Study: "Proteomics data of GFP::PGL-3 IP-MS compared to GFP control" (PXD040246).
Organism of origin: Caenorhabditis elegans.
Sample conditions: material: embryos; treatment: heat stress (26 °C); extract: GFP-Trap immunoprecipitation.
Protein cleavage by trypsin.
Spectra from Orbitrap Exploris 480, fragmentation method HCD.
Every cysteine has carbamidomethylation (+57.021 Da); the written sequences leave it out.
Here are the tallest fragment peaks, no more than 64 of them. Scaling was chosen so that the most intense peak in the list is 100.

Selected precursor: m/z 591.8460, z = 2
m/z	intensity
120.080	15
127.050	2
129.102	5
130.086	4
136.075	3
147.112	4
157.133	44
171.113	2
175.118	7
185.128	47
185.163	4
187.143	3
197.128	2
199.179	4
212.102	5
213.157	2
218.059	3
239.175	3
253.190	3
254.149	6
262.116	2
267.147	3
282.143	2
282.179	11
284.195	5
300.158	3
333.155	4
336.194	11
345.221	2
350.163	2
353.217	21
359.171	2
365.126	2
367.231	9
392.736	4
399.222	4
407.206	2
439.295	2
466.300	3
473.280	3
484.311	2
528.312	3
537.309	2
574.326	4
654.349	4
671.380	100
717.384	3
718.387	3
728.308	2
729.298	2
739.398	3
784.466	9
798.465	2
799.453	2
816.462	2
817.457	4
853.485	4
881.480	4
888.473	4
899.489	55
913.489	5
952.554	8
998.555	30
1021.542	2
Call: ALVS(+27.99)LPTGAGIR [probable]
Elemental formula: C52H91N15O16
Precursor mass error: +0.5 ppm
Share of listed intensity explained: 65%
Backbone bonds with an ion: 8 of 11
Protein's organism: Caenorhabditis elegans
Precursor neutral mass: 1181.677 Da
Order not fixed by the main ion series: A1-L2, G8-A9, G10-I11
Interpreted peaks:
157.133,a2
171.113,internal-GI
175.118,y1
185.128,b2
185.163,internal-LV-28
213.157,internal-LV
284.195,b3
336.194,y7^2
345.221,y3
392.736,y8^2
399.222,b4
473.280,y5
574.326,y6
654.349,y7-17
671.380,y7
784.466,y8
881.480,y9-18
899.489,y9
998.555,y10